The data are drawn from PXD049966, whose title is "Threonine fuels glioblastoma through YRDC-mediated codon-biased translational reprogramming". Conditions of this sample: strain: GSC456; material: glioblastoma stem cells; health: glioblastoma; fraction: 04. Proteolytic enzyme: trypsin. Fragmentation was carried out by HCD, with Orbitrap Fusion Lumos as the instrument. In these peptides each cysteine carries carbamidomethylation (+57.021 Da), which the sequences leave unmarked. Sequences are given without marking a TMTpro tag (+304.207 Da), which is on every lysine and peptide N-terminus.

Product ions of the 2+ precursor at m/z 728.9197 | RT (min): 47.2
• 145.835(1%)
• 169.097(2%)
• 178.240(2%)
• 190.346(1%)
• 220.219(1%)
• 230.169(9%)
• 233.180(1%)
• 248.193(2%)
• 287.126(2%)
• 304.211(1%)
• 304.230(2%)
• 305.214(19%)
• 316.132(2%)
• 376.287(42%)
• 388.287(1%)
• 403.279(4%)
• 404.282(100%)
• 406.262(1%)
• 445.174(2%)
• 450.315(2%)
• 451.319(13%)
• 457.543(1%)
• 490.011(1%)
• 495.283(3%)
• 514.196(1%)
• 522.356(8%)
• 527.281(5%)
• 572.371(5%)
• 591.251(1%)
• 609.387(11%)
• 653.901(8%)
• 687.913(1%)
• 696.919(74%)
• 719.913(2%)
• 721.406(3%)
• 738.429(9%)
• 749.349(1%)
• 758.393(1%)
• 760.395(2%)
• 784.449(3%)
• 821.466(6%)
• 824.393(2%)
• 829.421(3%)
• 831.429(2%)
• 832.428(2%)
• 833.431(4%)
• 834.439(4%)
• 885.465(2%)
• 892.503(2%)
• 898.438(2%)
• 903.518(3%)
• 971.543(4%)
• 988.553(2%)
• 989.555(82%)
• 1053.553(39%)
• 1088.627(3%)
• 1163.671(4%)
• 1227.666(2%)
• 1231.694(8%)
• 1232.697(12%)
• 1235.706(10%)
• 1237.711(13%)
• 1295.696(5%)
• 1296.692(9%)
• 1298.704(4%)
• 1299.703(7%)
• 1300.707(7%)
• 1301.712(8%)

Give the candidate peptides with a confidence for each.
#1 VPAM(ox)ESAK (very strong, 99%)

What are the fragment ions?
tag ion 305.214, internal PAM(ox) 316.132, a1 376.287, b1 404.282, internal PAM(ox)E 445.174, y1 451.319, y7-CH4SO²⁺ 495.283, y2 522.356, y7²⁺ 527.281, b3 572.371, y3 609.387, parent-CH4SO²⁺ 696.919, parent-H2O²⁺ 719.913, y4-NH3 721.406, y4 738.429, b5-CH4SO 784.449, y5-CH4SO 821.466, y5 885.465, y6-CH4SO 892.503, y7-CH4SO 989.555, y7 1053.553

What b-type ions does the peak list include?
b1 and b3.

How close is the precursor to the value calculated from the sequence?
The theoretical value, m/z 728.9199, yields a relative error of -0.3 ppm.

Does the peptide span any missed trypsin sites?
Count: 0.

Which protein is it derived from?
Cytospin-A (SPECC1L, Q69YQ0), residues 932 to 939.